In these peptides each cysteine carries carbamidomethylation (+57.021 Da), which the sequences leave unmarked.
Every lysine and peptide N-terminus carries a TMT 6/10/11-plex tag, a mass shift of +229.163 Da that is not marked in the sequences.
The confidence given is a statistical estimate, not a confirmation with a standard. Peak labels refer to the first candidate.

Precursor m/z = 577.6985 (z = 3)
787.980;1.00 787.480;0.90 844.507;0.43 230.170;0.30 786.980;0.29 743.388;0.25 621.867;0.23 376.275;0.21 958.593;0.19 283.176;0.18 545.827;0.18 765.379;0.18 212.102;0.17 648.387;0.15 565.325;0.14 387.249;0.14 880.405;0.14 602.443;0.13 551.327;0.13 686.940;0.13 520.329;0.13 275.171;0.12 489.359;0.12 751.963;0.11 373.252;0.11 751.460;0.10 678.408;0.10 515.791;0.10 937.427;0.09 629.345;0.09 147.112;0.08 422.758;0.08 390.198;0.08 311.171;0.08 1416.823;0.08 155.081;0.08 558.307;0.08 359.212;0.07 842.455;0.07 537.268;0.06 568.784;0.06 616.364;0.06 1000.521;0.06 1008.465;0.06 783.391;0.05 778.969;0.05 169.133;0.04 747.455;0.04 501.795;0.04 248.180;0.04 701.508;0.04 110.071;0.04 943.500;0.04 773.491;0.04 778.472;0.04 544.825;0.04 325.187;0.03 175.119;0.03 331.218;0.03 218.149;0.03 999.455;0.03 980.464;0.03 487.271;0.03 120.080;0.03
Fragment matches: 230.170 [cleaved tag] | 331.218 [a1] | 359.212 [b1] | 376.275 [y1] | 387.249 [b3 2+] | 422.758 [y5-NH3 2+] | 489.359 [y2] | 515.791 [b5 2+] | 565.325 [b6 2+] | 602.443 [y3] | 621.867 [b7 2+] | 678.408 [b8 2+] | 686.940 [y8 2+] | 701.508 [y4] | 773.491 [b3] | 844.507 [y5-NH3] | 958.593 [y6]
What it could be:
  EGKPCVLIK (confidence 99%)
Mass error: +0.2 ppm
Matched intensity: 30%
Backbone bonds with an ion: 6 of 8
From protein: Sodium/potassium-transporting ATPase subunit beta (ATP1B1, A0ABI7W9M3)
Species: Felis catus
Neutral mass: 1730.074 Da
Residues whose order the peaks leave open: G2-K3, P4-C5

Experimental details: Sample origin: Felis catus. Sample conditions: material: kidney cortex. The proteins were cleaved with trypsin. Instrument: Orbitrap Fusion Lumos.